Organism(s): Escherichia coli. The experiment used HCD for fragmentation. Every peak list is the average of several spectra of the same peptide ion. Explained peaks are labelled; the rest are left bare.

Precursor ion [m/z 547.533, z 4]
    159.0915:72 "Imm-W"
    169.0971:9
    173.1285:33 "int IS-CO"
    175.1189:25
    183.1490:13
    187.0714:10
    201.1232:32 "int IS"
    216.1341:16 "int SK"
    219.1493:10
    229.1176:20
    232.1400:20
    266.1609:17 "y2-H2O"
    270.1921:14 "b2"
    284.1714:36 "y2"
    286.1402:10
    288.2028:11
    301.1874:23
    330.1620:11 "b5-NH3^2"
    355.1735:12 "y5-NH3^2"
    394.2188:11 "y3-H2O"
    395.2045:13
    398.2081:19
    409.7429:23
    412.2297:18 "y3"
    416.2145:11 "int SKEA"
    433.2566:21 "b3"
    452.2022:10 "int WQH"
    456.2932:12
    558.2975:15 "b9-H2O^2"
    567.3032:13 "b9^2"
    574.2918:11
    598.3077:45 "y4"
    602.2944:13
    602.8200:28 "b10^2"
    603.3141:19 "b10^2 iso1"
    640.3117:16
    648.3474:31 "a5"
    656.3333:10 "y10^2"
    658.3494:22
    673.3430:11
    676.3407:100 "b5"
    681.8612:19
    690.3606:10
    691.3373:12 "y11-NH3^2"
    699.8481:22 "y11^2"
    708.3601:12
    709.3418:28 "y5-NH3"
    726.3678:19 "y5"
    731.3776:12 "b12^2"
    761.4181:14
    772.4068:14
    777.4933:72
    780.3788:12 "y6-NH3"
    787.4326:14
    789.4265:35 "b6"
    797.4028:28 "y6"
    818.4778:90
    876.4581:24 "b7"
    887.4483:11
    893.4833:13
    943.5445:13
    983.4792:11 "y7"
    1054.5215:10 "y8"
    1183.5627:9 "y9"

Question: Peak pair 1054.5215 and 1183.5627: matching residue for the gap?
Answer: They sit 129.0412 apart, and that matches glutamate (E) (residue mass 129.0426).

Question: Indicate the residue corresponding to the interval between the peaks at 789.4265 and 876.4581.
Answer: A difference of 87.0316 is observed; it matches serine (S), residue mass 87.0320.

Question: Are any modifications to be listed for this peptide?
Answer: No reportable modification.

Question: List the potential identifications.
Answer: RIYNEISKEAWAQWQHK
Match probability: 99%